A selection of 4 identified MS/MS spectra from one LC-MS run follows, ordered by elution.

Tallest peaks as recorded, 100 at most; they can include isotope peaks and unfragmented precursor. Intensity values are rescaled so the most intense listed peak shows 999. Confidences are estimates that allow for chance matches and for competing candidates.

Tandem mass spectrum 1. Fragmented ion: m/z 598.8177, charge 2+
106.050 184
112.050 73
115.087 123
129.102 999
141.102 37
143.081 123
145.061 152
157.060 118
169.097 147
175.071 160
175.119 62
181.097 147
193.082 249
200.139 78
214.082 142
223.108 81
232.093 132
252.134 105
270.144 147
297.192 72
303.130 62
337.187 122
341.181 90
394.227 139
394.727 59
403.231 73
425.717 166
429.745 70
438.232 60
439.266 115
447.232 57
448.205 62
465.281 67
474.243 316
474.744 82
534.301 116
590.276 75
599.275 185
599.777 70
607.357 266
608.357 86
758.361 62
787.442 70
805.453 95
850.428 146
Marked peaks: 607.36 b7, 193.08 y2, 106.05 y1, 175.07 y2-H2O, 270.14 internal APT, 394.23 b9-H2O^2, 232.09 y3-H2O, 115.09 a2, 143.08 b2, 337.19 internal PAPA, 439.27 b5, 252.13 internal APT-H2O, 805.45 b9, 341.18 internal APTA, 608.36 b7 isotope, 590.28 y7, 403.23 b9^2, 297.19 internal AKP, 429.75 b10-H2O^2, 787.44 b9-H2O, 758.36 y9, 303.13 y4-H2O, 438.23 internal PAPTA, 394.73 b9-H2O^2 isotope
Putative peptide: AAKPAPAPTAAGSS
Confidence: 90%
Chemical formula: C51H85N15O18
Mass error: +1.0 ppm
Matched intensity: 45%
Protein match: Response regulator receiver domain protein (CheY-like) (Synpcc7942_1110, Q31P79)
Location: 159-172
Observed mass: 1195.621 Da
Peptide ends: one end was not made by the enzyme
Order taken from the database: K3-A5, P6-A7, P8-T9, A10-G12

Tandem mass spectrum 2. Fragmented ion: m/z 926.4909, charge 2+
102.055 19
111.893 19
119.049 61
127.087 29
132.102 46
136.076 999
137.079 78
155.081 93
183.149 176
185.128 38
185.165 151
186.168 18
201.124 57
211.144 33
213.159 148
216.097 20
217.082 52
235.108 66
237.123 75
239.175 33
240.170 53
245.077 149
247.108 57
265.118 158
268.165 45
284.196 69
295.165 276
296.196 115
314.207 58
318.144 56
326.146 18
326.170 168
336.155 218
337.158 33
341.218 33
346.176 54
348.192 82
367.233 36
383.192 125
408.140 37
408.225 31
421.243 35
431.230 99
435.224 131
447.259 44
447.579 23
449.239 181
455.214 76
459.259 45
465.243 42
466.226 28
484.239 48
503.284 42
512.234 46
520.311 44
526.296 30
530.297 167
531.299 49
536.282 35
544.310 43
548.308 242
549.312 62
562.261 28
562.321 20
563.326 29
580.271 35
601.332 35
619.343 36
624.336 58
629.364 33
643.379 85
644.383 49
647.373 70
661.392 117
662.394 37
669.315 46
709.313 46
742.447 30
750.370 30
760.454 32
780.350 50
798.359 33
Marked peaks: 136.08 Imm-Y, 295.17 y2, 548.31 b5, 336.16 internal TYA, 449.24 internal TYAL, 183.15 internal PI-CO, 326.17 internal PID, 530.30 b5-H2O, 265.12 internal TY, 185.17 a2, 245.08 internal DE, 213.16 b2, 435.22 internal VTYA, 383.19 internal GPID, 661.39 b6, 296.20 b3-H2O, 155.08 internal GP, 643.38 b6-H2O, 348.19 internal YAL, 137.08 Imm-Y isotope, 455.21 internal PIDE, 237.12 internal TY-CO, 284.20 internal ALV, 235.11 internal YA, 549.31 b5 isotope, 314.21 b3, 201.12 internal VT, 247.11 internal TY-H2O, 318.14 internal TYA-H2O, 217.08 internal DE-CO, 531.30 b5-H2O isotope, 644.38 b6-H2O isotope, 132.10 y1, 268.17 internal GPI, 459.26 b4-H2O, 520.31 a5, 447.26 internal YALV, 185.13 internal AL, 662.39 b6 isotope, 408.14 internal DEY, 337.16 internal TYA isotope, 211.14 internal PI, 341.22 internal LVAG, 760.45 b7, 742.45 b7-H2O, 127.09 internal GP-CO, 216.10 internal GGT, 102.06 Imm-E, 186.17 a2 isotope
Putative peptide: IVTYALVAGGTGPIDEYL
Confidence: 90%
Chemical formula: C86H134N18O27
Mass error: +0.4 ppm
Matched intensity: 80%
Observed mass: 1850.967 Da
Peptide ends: one end was not made by the enzyme
Order taken from the database: I1-V2, Y4-A5, A8-E16

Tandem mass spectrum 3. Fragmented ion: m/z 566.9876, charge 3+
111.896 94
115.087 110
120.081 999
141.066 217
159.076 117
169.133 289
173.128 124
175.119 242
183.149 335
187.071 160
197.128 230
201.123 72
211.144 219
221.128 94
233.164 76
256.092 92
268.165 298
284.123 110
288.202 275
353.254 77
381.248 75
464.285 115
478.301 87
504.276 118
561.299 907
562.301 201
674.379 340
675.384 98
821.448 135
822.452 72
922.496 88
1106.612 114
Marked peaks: 120.08 Imm-F, 561.30 y5, 674.38 y6, 183.15 internal PL-CO, 268.17 internal PVA, 169.13 internal PV-CO, 288.20 y2, 175.12 y1, 197.13 internal PV, 211.14 internal PL, 562.30 y5 isotope, 187.07 b2, 821.45 y7, 504.28 y4, 159.08 a2, 1106.61 y10, 284.12 b3, 675.38 y6 isotope, 922.50 y8, 478.30 internal PLPVA, 381.25 internal LPVA, 822.45 y7 isotope
Putative peptide: ADPLPVALTFLGSELR
Confidence: 99%
Chemical formula: C78H127N19O23
Mass error: +3.4 ppm
Matched intensity: 84%
Protein match: CobW C-terminal domain-containing protein (Synpcc7942_0956, Q31PN3)
Location: 113-128
Observed mass: 1697.941 Da
Peptide ends: one end was not made by the enzyme
Order taken from the database: A1-D2, L4-V6, A7-L8, S13-E14

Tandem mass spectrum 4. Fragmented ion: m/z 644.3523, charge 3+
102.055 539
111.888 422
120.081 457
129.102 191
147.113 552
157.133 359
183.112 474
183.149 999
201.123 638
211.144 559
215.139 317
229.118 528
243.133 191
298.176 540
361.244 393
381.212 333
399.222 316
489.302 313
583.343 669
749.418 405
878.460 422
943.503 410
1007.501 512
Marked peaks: 183.15 internal PI-CO, 583.34 internal PISTLA, 201.12 a2, 211.14 internal PI, 147.11 y1, 298.18 a3, 102.06 Imm-E, 229.12 b2, 1007.50 y8, 878.46 y7, 943.50 y8-CH4SO, 749.42 y6, 361.24 y3, 215.14 internal TL, 399.22 internal PIST, 489.30 y4, 129.10 y1-H2O, 243.13 internal IE
Putative peptide: LDPISTLAIEELM(+15.99)QTLK
Confidence: 90%
Chemical formula: C85H147N19O29S
Mass error: +0.9 ppm
Matched intensity: 81%
Observed mass: 1930.035 Da
Peptide ends: one end was not made by the enzyme
Order taken from the database: L1-D2, P3-I9, L12-M13, T15-L16

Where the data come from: Material from Synechococcus elongatus PCC 7942 = FACHB-805 was analysed. Isolated thylakoid membranes digested in-solution with trypsin (Rapigest, ammonium bicarbonate), C18 StageTip desalting; nanoLC-MS/MS on a Q Exactive in data-dependent top-10 mode; label-free quantification in Progenesis QI. Sample details: strain: PCC 7942; material: isolated thylakoid membranes; genotype: wild type; medium: BG11; treatment: growth light (40 µmol photons m-2 s-1); time: 14 days. The sample was digested using trypsin. Measurements were performed with Q Exactive as the instrument.